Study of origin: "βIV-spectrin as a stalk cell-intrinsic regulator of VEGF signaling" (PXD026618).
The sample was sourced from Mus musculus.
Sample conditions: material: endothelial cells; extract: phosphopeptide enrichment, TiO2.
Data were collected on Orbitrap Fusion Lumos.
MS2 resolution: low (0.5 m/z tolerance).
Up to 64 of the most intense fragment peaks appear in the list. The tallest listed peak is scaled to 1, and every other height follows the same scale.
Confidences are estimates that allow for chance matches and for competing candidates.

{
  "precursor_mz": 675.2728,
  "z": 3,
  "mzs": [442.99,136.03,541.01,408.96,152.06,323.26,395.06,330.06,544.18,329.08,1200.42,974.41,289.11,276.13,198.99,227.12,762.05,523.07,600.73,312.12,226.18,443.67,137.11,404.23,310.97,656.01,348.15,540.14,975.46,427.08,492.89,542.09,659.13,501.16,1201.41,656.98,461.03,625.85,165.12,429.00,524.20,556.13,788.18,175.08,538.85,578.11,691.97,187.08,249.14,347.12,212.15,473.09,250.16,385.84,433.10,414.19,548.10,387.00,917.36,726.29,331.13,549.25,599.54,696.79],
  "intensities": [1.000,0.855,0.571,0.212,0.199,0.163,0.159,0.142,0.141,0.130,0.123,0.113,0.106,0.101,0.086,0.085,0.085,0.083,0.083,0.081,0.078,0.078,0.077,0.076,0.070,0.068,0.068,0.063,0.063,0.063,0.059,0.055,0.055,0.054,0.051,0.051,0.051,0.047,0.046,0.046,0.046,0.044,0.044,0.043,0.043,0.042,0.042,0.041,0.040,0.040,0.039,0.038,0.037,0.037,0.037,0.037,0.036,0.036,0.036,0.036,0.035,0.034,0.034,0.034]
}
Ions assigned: 175.08 y1 | 276.13 b2 | 289.11 y3 | 330.06 y7-H3PO4(2+) | 395.06 y8-H3PO4(2+) | 443.67 y8(2+) | 501.16 b4 | 544.18 y6-H3PO4 | 600.73 y12-H3PO4(2+) | 691.97 b12(2+) | 726.29 b6 | 762.05 b14-H3PO4(2+) or y15-H3PO4(2+) | 917.36 y9-H3PO4 | 974.41 y10-H3PO4 | 975.46 y10-H3PO4+i | 1200.42 y12-H3PO4
Candidates, best first:
#1 FQQPPQPEGEEDAS(+79.97)DGGR | very strong, 99%
Calculated monoisotopic mass: 2022.7956 Da
Backbone bonds with an ion: 7 of 17
Protein match: RNA cytosine C(5)-methyltransferase NSUN2 (Nsun2, Q1HFZ0)
Species: Mus musculus